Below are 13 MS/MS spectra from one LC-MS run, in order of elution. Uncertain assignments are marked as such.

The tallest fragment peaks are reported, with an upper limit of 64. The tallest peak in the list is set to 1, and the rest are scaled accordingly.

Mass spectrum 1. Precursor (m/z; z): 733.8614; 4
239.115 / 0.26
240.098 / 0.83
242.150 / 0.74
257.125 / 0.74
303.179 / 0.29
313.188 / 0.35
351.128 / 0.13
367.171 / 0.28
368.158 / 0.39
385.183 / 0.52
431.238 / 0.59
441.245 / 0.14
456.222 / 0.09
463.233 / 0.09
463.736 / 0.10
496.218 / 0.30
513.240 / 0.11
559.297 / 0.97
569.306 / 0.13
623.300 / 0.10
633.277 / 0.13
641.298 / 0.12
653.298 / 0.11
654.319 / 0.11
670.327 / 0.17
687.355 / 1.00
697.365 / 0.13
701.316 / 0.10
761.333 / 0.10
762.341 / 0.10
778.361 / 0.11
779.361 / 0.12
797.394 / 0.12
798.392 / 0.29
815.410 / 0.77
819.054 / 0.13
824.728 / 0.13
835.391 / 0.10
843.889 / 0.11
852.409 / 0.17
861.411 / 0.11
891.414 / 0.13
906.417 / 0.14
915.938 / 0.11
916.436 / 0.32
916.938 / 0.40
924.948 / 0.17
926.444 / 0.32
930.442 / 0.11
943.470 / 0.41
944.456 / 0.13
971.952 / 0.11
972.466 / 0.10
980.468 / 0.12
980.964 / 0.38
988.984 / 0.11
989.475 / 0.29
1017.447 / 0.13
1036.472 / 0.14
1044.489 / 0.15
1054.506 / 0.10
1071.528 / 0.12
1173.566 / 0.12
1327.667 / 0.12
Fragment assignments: 242.150: b_3, 257.125: int QQ, 303.179: y_2, 313.188: b_4, 385.183: int QQQ, 431.238: y_3, 441.245: b_5, 456.222: int AQQQ, 513.240: int QQQQ, 559.297: y_4, 569.306: b_6, 670.327: y_5-NH3, 687.355: y_5, 697.365: b_7, 798.392: y_6-NH3, 815.410: y_6, 852.409: y_13-NH3^2, 916.436: y_14-NH3^2, 916.938: y_14-NH3^2 iso1, 924.948: y_14^2, 926.444: y_7-NH3, 943.470: y_7, 980.468: y_15-NH3^2, 980.964: y_15-NH3^2 iso1, 988.984: y_15^2, 1044.489: y_16-NH3^2, 1054.506: y_8-NH3, 1071.528: y_8, 1327.667: y_10
Assignment: AAVAQQQQQQQQQHQQQQQQQQQR isolated at M+3
Certainty: very high, 98%
Modified residues: none

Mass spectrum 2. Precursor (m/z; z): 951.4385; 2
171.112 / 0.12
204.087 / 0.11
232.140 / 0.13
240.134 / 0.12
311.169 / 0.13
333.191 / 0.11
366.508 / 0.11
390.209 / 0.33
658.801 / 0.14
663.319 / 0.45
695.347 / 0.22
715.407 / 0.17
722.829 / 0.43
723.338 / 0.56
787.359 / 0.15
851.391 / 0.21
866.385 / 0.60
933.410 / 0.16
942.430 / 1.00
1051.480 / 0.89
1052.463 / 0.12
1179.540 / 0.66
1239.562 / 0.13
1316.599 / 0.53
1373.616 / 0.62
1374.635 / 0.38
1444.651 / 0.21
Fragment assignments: 171.112: b_2, 232.140: y_2, 240.134: b_3-H2O, 311.169: b_4-H2O, 333.191: y_3, 390.209: y_4, 658.801: y_12^2, 663.319: y_6, 695.347: a_8, 722.829: y_14^2, 723.338: b_8, 787.359: y_15^2, 851.391: b_9, 866.385: y_17^2, 933.410: y_9-NH3, 942.430: prec-H2O^2, 1051.480: y_10, 1179.540: y_11, 1239.562: b_13, 1316.599: y_12, 1373.616: y_13, 1444.651: y_14
Assignment: AVSAEAGHQTSAESWGTGR
Certainty: very high, 99%
Modified residues: none
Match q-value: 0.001

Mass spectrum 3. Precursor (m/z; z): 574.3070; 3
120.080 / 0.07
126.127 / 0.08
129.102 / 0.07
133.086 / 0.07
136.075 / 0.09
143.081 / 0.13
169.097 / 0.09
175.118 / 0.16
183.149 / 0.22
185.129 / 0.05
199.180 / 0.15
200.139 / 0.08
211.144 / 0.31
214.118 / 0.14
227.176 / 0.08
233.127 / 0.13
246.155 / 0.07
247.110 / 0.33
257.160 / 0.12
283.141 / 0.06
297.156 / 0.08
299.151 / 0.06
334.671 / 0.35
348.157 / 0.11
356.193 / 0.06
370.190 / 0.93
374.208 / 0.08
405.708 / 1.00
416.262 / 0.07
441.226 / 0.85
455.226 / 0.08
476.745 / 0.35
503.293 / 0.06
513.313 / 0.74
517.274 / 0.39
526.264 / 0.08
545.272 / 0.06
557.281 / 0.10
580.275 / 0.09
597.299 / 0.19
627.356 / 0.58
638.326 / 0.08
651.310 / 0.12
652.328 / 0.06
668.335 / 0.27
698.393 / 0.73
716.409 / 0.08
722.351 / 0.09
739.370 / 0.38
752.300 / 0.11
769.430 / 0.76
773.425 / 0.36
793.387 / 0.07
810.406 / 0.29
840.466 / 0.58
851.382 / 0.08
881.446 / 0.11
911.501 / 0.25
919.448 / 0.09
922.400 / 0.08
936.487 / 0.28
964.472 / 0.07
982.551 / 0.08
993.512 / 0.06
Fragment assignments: 143.081: int AA, 169.097: int PA, 175.118: y_1, 214.118: int AAA, 246.155: y_2, 257.160: y_5^2, 283.141: int ANP, 416.262: y_4, 455.226: b_5, 513.313: y_5, 526.264: b_6, 580.275: b_7-NH3, 597.299: b_7, 627.356: y_6, 651.310: b_8-NH3, 668.335: b_8, 698.393: y_7, 722.351: b_9-NH3, 739.370: b_9, 769.430: y_8, 793.387: b_10-NH3, 810.406: b_10, 840.466: y_9, 881.446: b_11, 911.501: y_10
Assignment: PTANAAAAAAAAAANPAVAR
Certainty: very high, 99%
Modified residues: none
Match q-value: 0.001

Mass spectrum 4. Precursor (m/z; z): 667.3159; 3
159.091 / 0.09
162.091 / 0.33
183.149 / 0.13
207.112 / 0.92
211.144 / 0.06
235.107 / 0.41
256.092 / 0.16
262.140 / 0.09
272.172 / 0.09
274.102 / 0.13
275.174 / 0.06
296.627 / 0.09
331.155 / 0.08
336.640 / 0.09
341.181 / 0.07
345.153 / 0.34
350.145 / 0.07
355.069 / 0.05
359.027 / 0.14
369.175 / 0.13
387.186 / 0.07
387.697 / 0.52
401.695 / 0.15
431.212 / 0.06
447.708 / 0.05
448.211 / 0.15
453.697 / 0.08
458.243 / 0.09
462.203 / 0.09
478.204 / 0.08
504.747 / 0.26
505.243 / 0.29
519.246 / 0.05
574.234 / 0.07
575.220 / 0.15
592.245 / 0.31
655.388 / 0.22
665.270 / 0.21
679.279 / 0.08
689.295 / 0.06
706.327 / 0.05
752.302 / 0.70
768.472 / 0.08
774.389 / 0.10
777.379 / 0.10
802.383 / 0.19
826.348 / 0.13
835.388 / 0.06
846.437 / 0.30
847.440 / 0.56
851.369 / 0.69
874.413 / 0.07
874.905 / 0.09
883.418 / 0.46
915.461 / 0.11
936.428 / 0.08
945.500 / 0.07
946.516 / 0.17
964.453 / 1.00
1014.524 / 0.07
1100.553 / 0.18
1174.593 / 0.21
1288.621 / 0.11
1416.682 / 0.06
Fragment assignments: 159.091: immonium W, 183.149: int PI-CO, 207.112: a_2, 211.144: int PI, 235.107: b_2, 262.140: y_2, 350.145: int PN[+0.9840]H, 462.203: b_8^2, 478.204: int PN[+0.9840]HQ, 505.243: y_4, 592.245: int PN[+0.9840]HQN, 665.270: y_5, 689.295: int PN[+0.9840]HQNP, 752.302: y_6, 777.379: y_13^2, 826.348: b_7, 851.369: y_7, 874.413: y_15-H2O^2, 874.905: y_15-NH3^2, 883.418: y_15^2, 964.453: y_8, 1174.593: y_10, 1416.682: y_12
Assignment: FSPN[+0.9840]HQNPIIVSC[+57.0215]GWDK
Certainty: high, 95%
Modified residues: deamidation on N4 and carbamidomethylation on C13
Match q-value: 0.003

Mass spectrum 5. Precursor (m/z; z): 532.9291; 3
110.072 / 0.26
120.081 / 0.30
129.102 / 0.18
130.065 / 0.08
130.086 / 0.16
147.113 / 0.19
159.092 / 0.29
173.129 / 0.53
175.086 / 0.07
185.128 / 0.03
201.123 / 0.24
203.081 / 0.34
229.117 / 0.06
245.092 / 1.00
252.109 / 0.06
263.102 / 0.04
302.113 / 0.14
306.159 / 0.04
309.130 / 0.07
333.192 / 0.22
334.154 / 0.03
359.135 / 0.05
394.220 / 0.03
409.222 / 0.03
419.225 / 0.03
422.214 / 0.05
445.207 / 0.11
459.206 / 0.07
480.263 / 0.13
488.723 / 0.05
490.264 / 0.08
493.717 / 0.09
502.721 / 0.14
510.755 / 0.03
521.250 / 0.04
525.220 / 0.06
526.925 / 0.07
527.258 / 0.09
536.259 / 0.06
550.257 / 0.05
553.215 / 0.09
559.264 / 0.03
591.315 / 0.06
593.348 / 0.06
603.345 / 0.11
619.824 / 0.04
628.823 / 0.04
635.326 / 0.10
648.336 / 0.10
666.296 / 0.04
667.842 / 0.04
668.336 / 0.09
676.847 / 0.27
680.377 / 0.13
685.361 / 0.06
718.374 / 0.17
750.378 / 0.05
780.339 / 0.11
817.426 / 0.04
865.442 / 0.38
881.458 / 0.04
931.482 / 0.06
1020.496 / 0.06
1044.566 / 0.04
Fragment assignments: 110.072: immonium H, 120.081: immonium F, 129.102: y_1-H2O, 130.086: y_1-NH3, 147.113: y_1, 159.092: immonium W, 173.129: int SI-CO, 201.123: int SI, 245.092: b_2, 252.109: int NH, 302.113: b_3, 306.159: int FW-CO, 309.130: int GGGH, 333.192: y_2, 334.154: int FW, 359.135: b_4, 409.222: y_6^2, 422.214: int GHIN, 459.206: b_9^2, 480.263: y_3, 493.717: b_10-H2O^2, 502.721: b_10^2, 525.220: a_6, 526.925: prec-H2O^3, 527.258: prec-NH3^3, 550.257: b_11-H2O^2, 553.215: b_6, 559.264: b_11^2, 591.315: y_9^2, 593.348: y_4, 619.824: y_10^2, 648.336: y_11^2, 666.296: b_7, 667.842: y_12-H2O^2, 668.336: y_12-NH3^2, 676.847: y_12^2, 680.377: y_5, 780.339: b_8, 817.426: y_6, 931.482: y_7, 1044.566: y_8
Assignment: FN[-17.0265]GGGHINHSIFWK
Certainty: moderate, 75%

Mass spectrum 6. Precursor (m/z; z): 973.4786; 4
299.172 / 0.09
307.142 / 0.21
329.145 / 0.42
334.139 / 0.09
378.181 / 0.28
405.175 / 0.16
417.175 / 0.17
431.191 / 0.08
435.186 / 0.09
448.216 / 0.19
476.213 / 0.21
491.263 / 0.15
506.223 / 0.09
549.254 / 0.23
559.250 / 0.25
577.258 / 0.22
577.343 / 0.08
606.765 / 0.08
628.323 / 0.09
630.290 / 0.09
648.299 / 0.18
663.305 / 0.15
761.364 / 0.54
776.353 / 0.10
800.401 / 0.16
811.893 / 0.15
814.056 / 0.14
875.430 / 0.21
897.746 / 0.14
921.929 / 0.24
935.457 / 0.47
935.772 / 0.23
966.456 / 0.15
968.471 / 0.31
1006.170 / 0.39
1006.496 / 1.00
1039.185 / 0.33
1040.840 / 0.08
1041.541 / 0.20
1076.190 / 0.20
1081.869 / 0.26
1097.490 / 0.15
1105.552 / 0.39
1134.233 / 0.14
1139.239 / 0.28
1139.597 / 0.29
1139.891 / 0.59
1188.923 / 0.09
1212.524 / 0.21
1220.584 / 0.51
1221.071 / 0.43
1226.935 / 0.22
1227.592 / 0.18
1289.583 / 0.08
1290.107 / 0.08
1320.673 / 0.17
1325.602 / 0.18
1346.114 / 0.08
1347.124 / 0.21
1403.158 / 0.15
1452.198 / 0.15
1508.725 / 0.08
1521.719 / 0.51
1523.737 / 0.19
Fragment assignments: 299.172: int AQV, 307.142: y_2, 329.145: b_4, 334.139: int ADF, 378.181: y_3, 405.175: int AADF, 435.186: int ADFT, 448.216: a_5, 476.213: b_5, 491.263: y_4, 549.254: y_9^2, 559.250: b_6-H2O, 577.258: b_6, 606.765: y_10^2, 628.323: y_5, 630.290: b_7-H2O, 648.299: b_7, 663.305: y_11^2, 761.364: y_13^2, 776.353: b_8, 800.401: y_7, 811.893: y_14^2, 814.056: y_22^3, 875.430: b_9, 897.746: y_24^3, 921.929: y_16^2, 935.457: y_25^3, 968.471: y_26^3, 1006.170: y_27^3, 1006.496: y_27^3 iso1, 1039.185: y_28^3, 1081.869: y_29^3, 1097.490: y_9, 1105.552: y_30^3, 1134.233: b_32^3, 1139.239: y_31^3, 1212.524: y_10, 1220.584: y_22^2, 1325.602: y_11, 1346.114: y_24^2, 1452.198: y_26^2, 1508.725: y_27^2, 1521.719: y_13
Assignment: AAADFTAQVIVLNHPGQISN[+0.9840]GYTPVLDC[+57.0215]HTAHIAC[+57.0215]K
Certainty: high, 95%
Modified residues: deamidation on N20, carbamidomethylation on C28 and carbamidomethylation on C35

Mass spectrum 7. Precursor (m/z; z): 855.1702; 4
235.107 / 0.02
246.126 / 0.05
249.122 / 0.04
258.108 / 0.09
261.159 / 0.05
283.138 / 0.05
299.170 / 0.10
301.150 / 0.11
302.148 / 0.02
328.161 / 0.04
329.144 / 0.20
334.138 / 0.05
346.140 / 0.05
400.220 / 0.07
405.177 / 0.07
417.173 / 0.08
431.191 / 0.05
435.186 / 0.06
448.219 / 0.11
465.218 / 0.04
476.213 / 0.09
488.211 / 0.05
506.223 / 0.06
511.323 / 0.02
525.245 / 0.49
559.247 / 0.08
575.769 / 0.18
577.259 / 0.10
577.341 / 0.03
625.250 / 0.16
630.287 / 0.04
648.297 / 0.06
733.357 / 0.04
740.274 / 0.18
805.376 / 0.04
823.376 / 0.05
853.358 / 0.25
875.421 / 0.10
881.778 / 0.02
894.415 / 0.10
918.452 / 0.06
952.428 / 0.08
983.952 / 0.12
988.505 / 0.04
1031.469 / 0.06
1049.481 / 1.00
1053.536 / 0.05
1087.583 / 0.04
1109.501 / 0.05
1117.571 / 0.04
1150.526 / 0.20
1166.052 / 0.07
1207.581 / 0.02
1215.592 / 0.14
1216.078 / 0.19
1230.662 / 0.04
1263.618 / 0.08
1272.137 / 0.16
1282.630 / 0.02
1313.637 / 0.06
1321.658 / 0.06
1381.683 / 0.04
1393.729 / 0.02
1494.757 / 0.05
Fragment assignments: 249.122: int FT, 258.108: int AAD, 283.138: int PGQ, 299.170: int AQV, 301.150: a_4, 328.161: y_3, 329.144: b_4, 334.138: int ADF, 400.220: int TAQV, 405.177: int AADF, 435.186: int ADFT, 448.219: a_5, 465.218: y_4, 476.213: b_5, 525.245: y_9^2, 559.247: b_6-H2O, 575.769: y_10^2, 577.259: b_6, 625.250: y_5, 630.287: b_7-H2O, 648.297: b_7, 740.274: y_6, 853.358: y_7, 875.421: b_9, 952.428: y_8, 983.952: y_18^2, 988.505: b_10, 1031.469: y_9-H2O, 1049.481: y_9, 1087.583: b_11, 1109.501: y_20^2, 1150.526: y_10, 1166.052: y_21^2, 1215.592: y_22^2, 1263.618: y_23-NH3^2, 1272.137: y_23^2, 1321.658: y_24^2
Assignment: AAADFTAQVIVLNHPGQISNGYTPVLDC[+57.0215]HTAH
Certainty: very high, 99%
Modified residues: carbamidomethylation on C28
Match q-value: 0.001

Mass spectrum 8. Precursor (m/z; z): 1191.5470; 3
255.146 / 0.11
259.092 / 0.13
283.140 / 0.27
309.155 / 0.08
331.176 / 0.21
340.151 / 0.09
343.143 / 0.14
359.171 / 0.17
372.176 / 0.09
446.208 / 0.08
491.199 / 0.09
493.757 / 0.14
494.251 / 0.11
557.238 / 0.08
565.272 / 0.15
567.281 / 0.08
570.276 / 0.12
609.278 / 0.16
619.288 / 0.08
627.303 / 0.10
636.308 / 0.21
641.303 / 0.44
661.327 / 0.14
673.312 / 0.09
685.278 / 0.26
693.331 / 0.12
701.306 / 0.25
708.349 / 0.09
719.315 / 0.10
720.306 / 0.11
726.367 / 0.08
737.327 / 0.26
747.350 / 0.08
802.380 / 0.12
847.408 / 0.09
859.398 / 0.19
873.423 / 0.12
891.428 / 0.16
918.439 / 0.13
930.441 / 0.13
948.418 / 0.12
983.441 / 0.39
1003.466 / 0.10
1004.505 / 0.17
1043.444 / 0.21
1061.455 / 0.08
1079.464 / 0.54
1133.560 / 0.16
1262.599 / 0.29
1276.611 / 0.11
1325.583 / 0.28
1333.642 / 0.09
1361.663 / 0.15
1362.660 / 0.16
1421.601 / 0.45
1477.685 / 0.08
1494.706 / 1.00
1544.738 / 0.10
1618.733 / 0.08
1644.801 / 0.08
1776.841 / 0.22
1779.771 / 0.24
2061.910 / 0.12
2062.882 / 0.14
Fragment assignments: 283.140: int PNA, 309.155: int PPN, 343.143: int GGMP, 359.171: int PGGF, 372.176: int IEE, 491.199: y_4, 570.276: int PTIEE, 719.315: b_7-H2O, 720.306: b_7-NH3, 737.327: b_7, 802.380: y_7, 859.398: y_8, 930.441: y_9, 948.418: b_10, 1061.455: b_11-H2O, 1079.464: b_11, 1421.601: b_15, 1477.685: y_16-NH3, 1494.706: y_16, 1779.771: b_19
Assignment: LYQSGGMPGGMPGGMPGGFP[+15.9949]GGAPPNAGGAAGPTIEEVD isolated at M+1
Certainty: low, 45%
Lower-ranked matches: LYQSGGMPGGMPGGMP[+15.9949]GGFPGGAPPNAGGAAGPTIEEVD isolated at M+1, low, 40%
These differ only in where the modification sits.

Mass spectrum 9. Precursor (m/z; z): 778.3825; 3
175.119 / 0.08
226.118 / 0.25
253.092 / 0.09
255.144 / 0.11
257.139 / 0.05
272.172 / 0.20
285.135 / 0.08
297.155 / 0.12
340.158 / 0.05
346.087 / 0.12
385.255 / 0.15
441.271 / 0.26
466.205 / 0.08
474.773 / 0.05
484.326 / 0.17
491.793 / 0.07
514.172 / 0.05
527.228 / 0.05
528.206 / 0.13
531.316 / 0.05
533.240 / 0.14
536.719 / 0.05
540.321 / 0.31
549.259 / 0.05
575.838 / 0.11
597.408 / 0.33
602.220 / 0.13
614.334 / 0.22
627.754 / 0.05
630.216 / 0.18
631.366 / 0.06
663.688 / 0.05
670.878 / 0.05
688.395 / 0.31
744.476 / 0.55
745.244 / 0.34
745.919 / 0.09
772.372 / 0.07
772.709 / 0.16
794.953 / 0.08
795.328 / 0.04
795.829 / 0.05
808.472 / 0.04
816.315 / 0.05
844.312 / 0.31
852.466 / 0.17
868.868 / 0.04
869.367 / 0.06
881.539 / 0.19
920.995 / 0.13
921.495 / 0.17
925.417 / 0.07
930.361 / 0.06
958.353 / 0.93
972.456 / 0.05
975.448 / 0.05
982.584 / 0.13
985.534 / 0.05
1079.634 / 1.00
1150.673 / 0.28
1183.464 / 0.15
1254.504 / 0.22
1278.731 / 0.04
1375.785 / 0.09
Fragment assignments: 175.119: y_1, 226.118: int PQ, 253.092: int HD, 255.144: y_2-NH3, 257.139: int FH-CO, 272.172: y_2, 285.135: int FH, 297.155: int PQA, 340.158: int NPQ, 346.087: b_3, 385.255: y_3, 441.271: y_7^2, 466.205: int HDVN, 484.326: y_4, 491.793: y_8^2, 528.206: b_9^2, 531.316: y_9-H2O^2, 540.321: y_9^2, 575.838: y_10^2, 597.408: y_5, 602.220: a_5, 627.754: b_11^2, 630.216: b_5, 688.395: y_12^2, 744.476: y_6, 745.244: b_6, 772.372: prec-H2O^3, 772.709: prec-NH3^3, 794.953: y_14^2, 795.328: b_14^2, 795.829: b_14^2 iso1, 816.315: a_7, 844.312: b_7, 852.466: y_15^2, 868.868: b_15^2, 869.367: b_15^2 iso1, 881.539: y_7, 920.995: y_16^2, 921.495: y_16^2 iso1, 925.417: b_16^2, 930.361: a_8, 958.353: b_8, 982.584: y_8, 1079.634: y_9, 1150.673: y_10, 1183.464: b_10, 1254.504: b_11, 1278.731: y_11, 1375.785: y_12
Assignment: C[+39.9949]MAFHDVNPQAPTHFLVIPR
Certainty: moderate, 70%

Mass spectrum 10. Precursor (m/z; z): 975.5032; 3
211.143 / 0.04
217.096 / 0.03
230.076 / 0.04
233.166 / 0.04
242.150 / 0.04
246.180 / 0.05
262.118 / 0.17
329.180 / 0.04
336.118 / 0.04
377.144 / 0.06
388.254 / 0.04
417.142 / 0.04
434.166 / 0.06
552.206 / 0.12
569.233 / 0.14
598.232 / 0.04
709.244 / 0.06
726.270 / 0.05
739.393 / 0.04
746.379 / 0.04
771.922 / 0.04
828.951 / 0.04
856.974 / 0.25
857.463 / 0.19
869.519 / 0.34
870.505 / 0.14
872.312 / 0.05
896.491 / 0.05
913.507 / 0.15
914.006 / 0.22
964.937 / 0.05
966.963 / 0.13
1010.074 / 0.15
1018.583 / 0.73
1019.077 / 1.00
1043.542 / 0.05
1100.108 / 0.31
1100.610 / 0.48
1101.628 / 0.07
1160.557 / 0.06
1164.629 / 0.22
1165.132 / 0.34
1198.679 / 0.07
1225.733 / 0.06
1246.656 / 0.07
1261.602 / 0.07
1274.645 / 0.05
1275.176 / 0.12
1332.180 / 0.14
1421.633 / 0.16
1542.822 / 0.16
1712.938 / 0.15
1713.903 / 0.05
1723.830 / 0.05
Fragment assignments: 211.143: int PI, 230.076: int NN[+0.9840], 242.150: int VAA, 246.180: y_2, 262.118: b_2, 329.180: int GLGT, 336.118: int N[+0.9840]GY, 377.144: b_3, 388.254: y_4, 417.142: b_4-NH3, 434.166: b_4, 709.244: b_6-NH3, 726.270: b_6, 771.922: y_15^2, 856.974: y_17^2, 872.312: b_7-NH3, 913.507: y_18^2, 914.006: y_18^2 iso1, 1010.074: y_20-NH3^2, 1018.583: y_20^2, 1019.077: y_20^2 iso1, 1100.108: y_21^2, 1100.610: y_21^2 iso1, 1164.629: y_22^2, 1165.132: y_22^2 iso1, 1198.679: y_12, 1332.180: y_25^2, 1542.822: y_15, 1712.938: y_17
Assignment: FNN[+0.9840]GYEYPILGLGTWNSKPGEVVAAVK
Certainty: very high, 98%
Modified residues: deamidation on N3
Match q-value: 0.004

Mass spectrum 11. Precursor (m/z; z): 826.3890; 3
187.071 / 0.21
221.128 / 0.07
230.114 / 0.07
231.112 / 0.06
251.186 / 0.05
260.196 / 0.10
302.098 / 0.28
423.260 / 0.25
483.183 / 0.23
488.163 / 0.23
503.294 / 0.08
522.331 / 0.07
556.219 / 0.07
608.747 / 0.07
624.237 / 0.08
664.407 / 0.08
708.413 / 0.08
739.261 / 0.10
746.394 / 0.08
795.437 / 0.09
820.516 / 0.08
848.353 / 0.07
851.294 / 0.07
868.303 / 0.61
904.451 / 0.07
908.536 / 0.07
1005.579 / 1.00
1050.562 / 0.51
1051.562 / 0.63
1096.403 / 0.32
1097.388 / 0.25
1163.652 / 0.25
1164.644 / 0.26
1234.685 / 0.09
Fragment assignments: 187.071: int AD, 230.114: int TQ, 260.196: y_2, 483.183: b_9^2, 503.294: y_8^2, 624.237: b_6, 664.407: y_5, 739.261: b_7, 746.394: int PLMYQI, 795.437: y_6, 851.294: b_8-NH3, 868.303: b_8, 908.536: y_7, 1005.579: y_8, 1096.403: b_10, 1234.685: y_10
Assignment: N[+0.9840]GHNEADEPMFTQPLMYQIIK
Certainty: moderate, 75%
Lower-ranked matches: NGHN[+0.9840]EADEPMFTQPLMYQIIK, very low, 15%
These differ only in where the modification sits.

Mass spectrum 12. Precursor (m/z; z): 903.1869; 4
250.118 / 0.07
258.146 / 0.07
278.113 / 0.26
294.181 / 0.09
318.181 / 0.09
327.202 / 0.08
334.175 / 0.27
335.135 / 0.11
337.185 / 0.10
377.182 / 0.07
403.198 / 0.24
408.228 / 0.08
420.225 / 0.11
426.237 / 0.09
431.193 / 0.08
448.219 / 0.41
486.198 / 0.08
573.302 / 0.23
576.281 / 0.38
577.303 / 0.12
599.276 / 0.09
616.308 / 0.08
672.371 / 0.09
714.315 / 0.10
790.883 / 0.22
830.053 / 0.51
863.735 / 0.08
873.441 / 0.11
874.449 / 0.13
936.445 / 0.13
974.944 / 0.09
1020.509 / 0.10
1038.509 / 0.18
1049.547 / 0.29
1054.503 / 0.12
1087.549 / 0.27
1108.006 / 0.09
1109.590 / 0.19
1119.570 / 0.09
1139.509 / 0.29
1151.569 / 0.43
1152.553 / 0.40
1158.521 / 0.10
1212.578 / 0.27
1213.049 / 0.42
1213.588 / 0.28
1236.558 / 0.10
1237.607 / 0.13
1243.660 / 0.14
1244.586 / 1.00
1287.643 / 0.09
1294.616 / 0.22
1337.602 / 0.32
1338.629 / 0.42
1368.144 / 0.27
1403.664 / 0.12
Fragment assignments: 258.146: int ASV, 294.181: y_2, 318.181: int VAF, 334.175: b_3, 335.135: int GYN, 420.225: a_4, 426.237: int PASVA, 431.193: b_4-NH3, 448.219: b_4, 573.302: int PASVAF, 576.281: y_9^2, 599.276: b_6-NH3, 616.308: b_6, 830.053: y_21^3, 873.441: b_9, 874.449: b_9 iso1, 1020.509: b_10, 1054.503: y_8, 1119.570: b_11, 1139.509: y_19^2, 1151.569: y_9, 1212.578: y_21-CH4SO^2, 1244.586: y_21^2
Assignment: IGYNPASVAFVPISGWHGDNMLEPSDKM[+15.9949]PWFK isolated at M+3
Certainty: high, 85%
Modified residues: oxidation on M28

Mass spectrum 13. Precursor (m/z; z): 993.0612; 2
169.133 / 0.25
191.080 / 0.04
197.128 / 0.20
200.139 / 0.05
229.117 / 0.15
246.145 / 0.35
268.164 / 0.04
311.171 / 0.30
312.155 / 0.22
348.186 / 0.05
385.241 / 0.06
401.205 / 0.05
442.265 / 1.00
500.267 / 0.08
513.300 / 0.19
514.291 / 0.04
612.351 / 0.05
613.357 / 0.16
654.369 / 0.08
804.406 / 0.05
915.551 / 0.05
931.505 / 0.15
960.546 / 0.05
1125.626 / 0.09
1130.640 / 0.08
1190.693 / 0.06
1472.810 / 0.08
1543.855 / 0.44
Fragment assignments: 169.133: int PV-CO, 197.128: int PV, 229.117: b_2, 246.145: y_2, 268.164: int APV, 311.171: int PVN, 312.155: b_3-H2O, 385.241: int TGLL, 442.265: y_4, 500.267: b_5, 513.300: y_5, 613.357: b_6, 654.369: b_13-H2O^2, 1125.626: b_11, 1472.810: b_14, 1543.855: b_15
Assignment: VETGLLKPGMVVTFAPVNL
Certainty: high, 90%
Modified residues: none
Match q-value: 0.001

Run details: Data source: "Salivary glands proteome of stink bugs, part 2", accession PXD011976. Sample source (organism): Nezara viridula. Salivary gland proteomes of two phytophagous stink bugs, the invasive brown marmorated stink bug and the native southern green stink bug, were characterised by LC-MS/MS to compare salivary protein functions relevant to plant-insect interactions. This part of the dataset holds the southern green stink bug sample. The sample: material: salivary glands; sex and stage: mature female; extract: soluble protein extract, trypsin digest. enzyme=trypsin. Instrument for these spectra: Q Exactive Plus.